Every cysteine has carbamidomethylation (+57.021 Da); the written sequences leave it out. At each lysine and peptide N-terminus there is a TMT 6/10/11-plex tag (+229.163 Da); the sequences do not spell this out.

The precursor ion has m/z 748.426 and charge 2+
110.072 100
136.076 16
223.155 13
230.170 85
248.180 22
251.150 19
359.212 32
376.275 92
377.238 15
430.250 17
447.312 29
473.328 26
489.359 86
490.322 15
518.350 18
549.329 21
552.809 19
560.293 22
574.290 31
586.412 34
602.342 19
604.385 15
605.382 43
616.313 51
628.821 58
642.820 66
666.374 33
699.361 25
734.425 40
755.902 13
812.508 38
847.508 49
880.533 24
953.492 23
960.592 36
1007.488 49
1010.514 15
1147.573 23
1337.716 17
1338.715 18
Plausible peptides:
  EAADYLDIK 99%
Mods: only the fixed ones | Calculated mass: 1494.8336 Da | Backbone bonds with an ion: 6 of 8 | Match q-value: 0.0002 | Protein match: Phenylalanine--tRNA ligase beta subunit (pheT, A0ABX6NKZ4) | Precursor neutral mass: 1494.837 Da | Order taken from the database: A3-D4, Y5-L6
Annotated peaks:
110.072 100 ?
136.076 16 imm(Y)
223.155 13 ?
230.170 85 cleaved tag
248.180 22 ?
251.150 19 ?
359.212 32 b1+
376.275 92 y1+
377.238 15 ?
430.250 17 b2+
447.312 29 ?
473.328 26 ?
489.359 86 y2+
490.322 15 ?
518.350 18 ?
549.329 21 ?
552.809 19 ?
560.293 22 ?
574.290 31 ?
586.412 34 ?
602.342 19 ?
604.385 15 y3+
605.382 43 ?
616.313 51 b4+
628.821 58 ?
642.820 66 ?
666.374 33 ?
699.361 25 ?
734.425 40 ?
755.902 13 ?
812.508 38 ?
847.508 49 ?
880.533 24 y5+
953.492 23 ?
960.592 36 ?
1007.488 49 b7+
1010.514 15 ?
1147.573 23 ?
1337.716 17 ?
1338.715 18 ?

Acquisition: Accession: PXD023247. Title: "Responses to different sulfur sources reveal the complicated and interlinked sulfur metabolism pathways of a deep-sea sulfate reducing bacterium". This one is from Oceanidesulfovibrio marinus. Sample conditions: run type: fraction series; strain: CS1; material: cells. Proteins were digested with trypsin. MS instrument: Q Exactive Plus | fragmentation: HCD.